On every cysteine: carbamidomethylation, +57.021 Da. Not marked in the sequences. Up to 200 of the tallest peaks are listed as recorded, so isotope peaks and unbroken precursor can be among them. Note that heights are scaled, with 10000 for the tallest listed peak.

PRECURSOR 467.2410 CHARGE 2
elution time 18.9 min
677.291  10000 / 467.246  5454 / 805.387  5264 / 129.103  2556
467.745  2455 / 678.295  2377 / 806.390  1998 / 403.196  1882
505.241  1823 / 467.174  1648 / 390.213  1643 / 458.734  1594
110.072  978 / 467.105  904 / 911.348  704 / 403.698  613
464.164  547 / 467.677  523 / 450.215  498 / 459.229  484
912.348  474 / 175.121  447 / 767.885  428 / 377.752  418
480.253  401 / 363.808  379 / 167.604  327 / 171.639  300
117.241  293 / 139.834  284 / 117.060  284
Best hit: KKGDDQSR
ID confidence: 99%
Calculated monoisotopic mass: 932.4676 Da
Precursor mass error: -0.1 ppm
Bonds covered: 5 of 7
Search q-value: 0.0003
Source protein: T-complex protein 1 subunit gamma (CCT3, P49368)
Taxon: Homo sapiens
Measured neutral mass: 932.467 Da
Fragment annotation:
mz,ion
677.291,y6
467.246,prec^2
805.387,y7
467.745,prec^2 13C
678.295,y6 13C
806.390,y7 13C
403.196,y7^2
505.241,y4
390.213,y3
458.734,prec-NH3^2
403.698,y7^2 13C
175.121,y1

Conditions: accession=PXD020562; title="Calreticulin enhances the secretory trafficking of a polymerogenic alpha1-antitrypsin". The origin of the sample is Homo sapiens. Cleaved with trypsin. The experiment used HCD for fragmentation.